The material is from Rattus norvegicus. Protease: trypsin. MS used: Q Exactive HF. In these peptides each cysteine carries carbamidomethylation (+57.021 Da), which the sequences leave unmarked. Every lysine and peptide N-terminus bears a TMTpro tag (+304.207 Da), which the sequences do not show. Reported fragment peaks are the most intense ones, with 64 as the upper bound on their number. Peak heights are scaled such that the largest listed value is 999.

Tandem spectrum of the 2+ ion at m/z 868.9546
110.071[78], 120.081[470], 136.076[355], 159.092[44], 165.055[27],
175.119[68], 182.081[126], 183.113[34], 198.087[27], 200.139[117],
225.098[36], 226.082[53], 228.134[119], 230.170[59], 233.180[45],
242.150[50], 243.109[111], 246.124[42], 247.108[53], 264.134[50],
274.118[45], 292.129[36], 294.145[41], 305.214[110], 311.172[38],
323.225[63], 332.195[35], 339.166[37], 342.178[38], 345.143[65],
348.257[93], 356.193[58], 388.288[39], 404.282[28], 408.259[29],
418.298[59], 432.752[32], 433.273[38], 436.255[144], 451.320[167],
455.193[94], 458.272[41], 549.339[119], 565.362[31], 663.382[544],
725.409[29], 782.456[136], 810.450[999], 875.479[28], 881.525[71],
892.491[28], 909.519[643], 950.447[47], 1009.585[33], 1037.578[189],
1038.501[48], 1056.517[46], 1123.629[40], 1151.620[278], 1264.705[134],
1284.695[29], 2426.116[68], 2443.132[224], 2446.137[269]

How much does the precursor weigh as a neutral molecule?
That works out to 1735.895 Da: (m/z − 1.00728) × 2.

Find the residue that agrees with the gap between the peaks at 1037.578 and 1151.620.
The gap amounts to 114.042; the matching residue is asparagine (N) at residue mass 114.043.

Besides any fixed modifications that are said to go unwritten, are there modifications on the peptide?
No, none.

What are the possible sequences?
MLNFVQNIQYY (confidence 0.99)

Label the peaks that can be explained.
182.081 = y1 | 345.143 = y2 | 436.255 = b1 | 549.339 = b2 | 663.382 = b3 | 810.450 = b4 | 909.519 = b5 | 1037.578 = b6 | 1151.620 = b7 | 1264.705 = b8 | 455.193 = y3-18 | 892.491 = b5-17 | 408.259 = a1 | 782.456 = a4 | 881.525 = a5 | 1009.585 = a6 | 1123.629 = a7 | 200.139 = internal LN-28 | 228.134 = internal LN | 242.150 = internal IQ | 243.109 = internal QN | 264.134 = internal QY-28 | 292.129 = internal QY | 342.178 = internal VQN | 356.193 = internal QNI | 120.081 = immonium F | 136.076 = immonium Y | 305.214 = intact tag

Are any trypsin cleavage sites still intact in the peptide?
No.

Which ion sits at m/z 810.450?
For m/z 810.450, the assignment is b4: the first 4 residues (MLNF), charge 1+.

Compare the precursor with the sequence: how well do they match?
By calculation the m/z is 868.9537, which means an error of +1.1 ppm.

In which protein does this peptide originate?
Gamma-tubulin complex component (Tubgcp2, A6HXD6), residues 686 to 696 (shared; other genes: 1).